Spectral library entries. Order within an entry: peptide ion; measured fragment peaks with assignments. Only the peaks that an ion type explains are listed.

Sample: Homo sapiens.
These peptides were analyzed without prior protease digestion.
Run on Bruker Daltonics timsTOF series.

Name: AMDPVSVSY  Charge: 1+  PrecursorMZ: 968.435
284.153 6 internal PVS
312.158 7 internal DPV
318.109 15 b3
387.160 8 a4
399.181 18 internal DPVS
415.164 50 b4
443.194 8 internal MDPV
455.204 11 y4
514.228 46 b5
583.250 42 b6-H2O
601.259 61 b6
651.330 75 y6
672.335 13 a7
682.318 93 b7-H2O
700.329 100 b7
766.353 13 y7
769.354 25 b8-H2O
787.356 27 b8
Estimated confidence: confident

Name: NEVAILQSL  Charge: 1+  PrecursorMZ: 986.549
242.147 6 internal LQ
244.089 13 b2
343.158 33 b3
347.190 8 y3
355.231 5 internal ILQ
396.188 6 b4-H2O
414.193 100 b4
460.271 7 y4
499.288 17 a5
527.276 82 b5
622.342 6 b6-H2O
623.335 21 b6-NH3
627.377 7 y6-NH3
640.355 24 b6
644.383 5 y6
740.418 5 a7
768.420 9 b7
855.454 17 b8
Estimated confidence: confident

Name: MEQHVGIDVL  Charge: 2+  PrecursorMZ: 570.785
505.235 4 b9++
526.205 14 b4
625.272 27 b5
682.288 11 b6
795.375 13 b7
910.403 100 b8
1009.471 31 b9
Estimated confidence: confident

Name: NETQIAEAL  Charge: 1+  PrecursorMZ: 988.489
345.135 13 b3
455.181 29 b4-H2O
473.192 42 b4
568.264 24 b5-H2O
586.274 100 b5
639.306 19 b6-H2O
657.316 22 b6
745.428 23 y7
769.333 7 b7-NH3
786.356 21 b7
840.359 13 b8-NH3
857.398 16 b8
971.439 6 parent-NH3
Estimated confidence: confident

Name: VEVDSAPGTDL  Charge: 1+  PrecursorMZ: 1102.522
256.127 1 internal SAP
371.150 10 internal DSAP
373.164 2 internal VDSA
387.181 1 y4-H2O
405.197 1 y4
443.205 2 b4
484.220 11 y5-H2O
502.245 100 y5
512.228 1 b5-H2O
530.235 1 b5
555.274 3 y6-H2O
573.284 12 y6
583.261 3 b6-H2O
601.282 6 b6
698.327 2 b7
755.335 1 b8
775.347 1 y8
838.396 3 b9-H2O
856.402 3 b9
874.405 3 y9
953.399 2 b10-H2O
971.430 3 b10
1084.492 4 parent-H2O
Estimated confidence: confident